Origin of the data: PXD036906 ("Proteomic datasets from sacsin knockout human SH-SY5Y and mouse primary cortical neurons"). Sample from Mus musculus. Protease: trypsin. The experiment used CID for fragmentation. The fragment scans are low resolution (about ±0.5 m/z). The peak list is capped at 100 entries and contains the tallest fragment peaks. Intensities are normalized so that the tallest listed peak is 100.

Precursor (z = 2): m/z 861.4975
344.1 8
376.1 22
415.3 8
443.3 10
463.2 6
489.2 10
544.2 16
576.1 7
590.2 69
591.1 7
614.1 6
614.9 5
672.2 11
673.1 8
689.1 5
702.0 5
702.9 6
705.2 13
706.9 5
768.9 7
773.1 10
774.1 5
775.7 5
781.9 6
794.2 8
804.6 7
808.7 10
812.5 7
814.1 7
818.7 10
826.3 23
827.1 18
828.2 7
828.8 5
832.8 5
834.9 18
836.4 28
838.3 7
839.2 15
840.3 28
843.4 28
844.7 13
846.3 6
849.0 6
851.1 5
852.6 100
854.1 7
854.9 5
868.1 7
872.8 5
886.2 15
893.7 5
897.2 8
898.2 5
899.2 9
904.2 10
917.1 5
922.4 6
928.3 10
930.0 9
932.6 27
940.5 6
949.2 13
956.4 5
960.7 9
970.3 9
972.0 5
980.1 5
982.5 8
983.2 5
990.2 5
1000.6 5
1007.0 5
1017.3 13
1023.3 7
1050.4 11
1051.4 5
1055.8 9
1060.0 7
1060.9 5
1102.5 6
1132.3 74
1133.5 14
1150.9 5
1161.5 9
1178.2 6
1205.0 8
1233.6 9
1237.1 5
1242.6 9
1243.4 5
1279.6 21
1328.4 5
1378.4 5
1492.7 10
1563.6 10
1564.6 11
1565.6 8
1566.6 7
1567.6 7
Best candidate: [+229.1629]-NVTQTLMDTLK[+229.1629]
Confidence in the match: 0.99
Modified residues: a TMT 6/10/11-plex tag on the N-terminus and a TMT 6/10/11-plex tag on K11; Molecular formula: C69[13C]8H134N16[15N]2O23S; Calculated mass: 1720.9799 Da; Matched intensity: 43%; Cleavages seen: 10 of 10; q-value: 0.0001; Precursor neutral mass: 1720.980 Da
Fragment matches:
parent-H2O^2	852.6
b8	1132.3
y3	590.2
y5	836.4
y1	376.1
y9	1279.6
b3	544.2
b6	886.2
y6	949.2
b7	1017.3
y4	705.2
y7	1050.4
b4	672.2
b2	443.3
b5	773.1
y2	489.2
b9	1233.6
y8-NH3	1161.5
b1	344.1
y3 M+1	591.1
b5 M+1	774.1
y7 M+1	1051.4
b10-H2O	1328.4